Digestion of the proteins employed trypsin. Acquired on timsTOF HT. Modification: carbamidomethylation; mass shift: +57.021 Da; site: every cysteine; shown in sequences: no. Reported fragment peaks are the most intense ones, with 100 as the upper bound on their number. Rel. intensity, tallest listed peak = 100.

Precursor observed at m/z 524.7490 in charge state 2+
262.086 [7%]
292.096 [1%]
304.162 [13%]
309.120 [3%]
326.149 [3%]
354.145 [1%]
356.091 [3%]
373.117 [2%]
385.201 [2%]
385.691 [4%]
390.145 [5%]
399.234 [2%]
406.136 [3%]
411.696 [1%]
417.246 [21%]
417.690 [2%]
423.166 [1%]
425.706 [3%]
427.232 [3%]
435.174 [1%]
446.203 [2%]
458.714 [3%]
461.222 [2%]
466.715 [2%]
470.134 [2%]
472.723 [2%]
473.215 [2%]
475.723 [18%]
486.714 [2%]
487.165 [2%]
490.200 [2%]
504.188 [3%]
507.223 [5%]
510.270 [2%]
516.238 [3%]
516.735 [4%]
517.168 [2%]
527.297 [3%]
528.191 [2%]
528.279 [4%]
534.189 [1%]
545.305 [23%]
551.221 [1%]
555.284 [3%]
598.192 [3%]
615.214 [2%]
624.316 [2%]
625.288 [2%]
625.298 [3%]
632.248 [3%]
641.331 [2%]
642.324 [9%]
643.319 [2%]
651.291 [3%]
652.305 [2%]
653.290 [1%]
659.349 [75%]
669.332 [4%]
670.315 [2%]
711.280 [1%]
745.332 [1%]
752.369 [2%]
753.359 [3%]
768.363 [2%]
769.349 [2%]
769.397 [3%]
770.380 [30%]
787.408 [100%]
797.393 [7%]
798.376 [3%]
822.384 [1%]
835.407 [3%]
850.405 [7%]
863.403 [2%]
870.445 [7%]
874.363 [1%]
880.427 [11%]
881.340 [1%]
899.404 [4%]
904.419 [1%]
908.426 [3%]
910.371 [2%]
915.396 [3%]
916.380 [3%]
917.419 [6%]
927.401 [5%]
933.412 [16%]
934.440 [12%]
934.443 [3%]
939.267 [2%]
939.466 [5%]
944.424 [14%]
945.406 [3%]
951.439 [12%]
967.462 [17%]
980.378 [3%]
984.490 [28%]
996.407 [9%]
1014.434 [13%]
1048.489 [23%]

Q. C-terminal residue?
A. Arginine, i.e. R.

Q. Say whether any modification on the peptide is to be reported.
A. Yes, as follows: oxidation on M2.

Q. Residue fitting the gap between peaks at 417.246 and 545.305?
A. The two peaks differ by 128.059; this matches glutamine (Q), residue mass 128.059.

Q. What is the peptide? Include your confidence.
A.
  NM[Oxidation]QNQLER, 0.99

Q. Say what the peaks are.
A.
ion	m/z
y2	304.162
y3	417.246
y4	545.305
y5	659.349
y6	787.408
y7	934.440
b2	262.086
b3	390.145
b4	504.188
b5	632.248
b6	745.332
y3-H2O	399.234
y4-H2O	527.297
y4-NH3	528.279
y5-H2O	641.331
y5-NH3	642.324
y6-H2O	769.397
y6-NH3	770.380
y6-H2O 2+	385.201
y6-NH3 2+	385.691
y7-CH4SO	870.445
y7-NH3	917.419
b3-CH4SO	326.149
b3-NH3	373.117
b4-NH3	487.165
parent-NH3 2+	516.238
parent	1048.489
parent-NH3 2+ 13C	516.735

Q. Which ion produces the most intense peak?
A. Ion y6 is the peak at m/z 787.408: the last 6 residues (QNQLER), charge 1+.

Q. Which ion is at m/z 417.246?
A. The signal at m/z 417.246 corresponds to y3, namely the last 3 residues (LER), charge 1+.

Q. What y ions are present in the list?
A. y2, y3, y4, y5, y6 and y7.